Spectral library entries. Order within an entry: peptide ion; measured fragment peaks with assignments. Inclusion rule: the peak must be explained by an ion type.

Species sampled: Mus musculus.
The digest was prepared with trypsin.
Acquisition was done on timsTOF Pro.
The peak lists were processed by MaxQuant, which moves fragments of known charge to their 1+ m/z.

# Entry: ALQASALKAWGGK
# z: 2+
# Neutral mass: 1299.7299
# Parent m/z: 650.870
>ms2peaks
261.152(370) "y3",313.185(435) "b3",372.162(436) "AWGG internal",384.225(219) "b4",384.259(358) "ALKA internal"
471.257(465) "b5",518.268(999) "y5",558.808(603) "y11 2+",646.355(440) "y6",655.374(531) "b7"
830.488(310) "y8"
Match confidence: very strong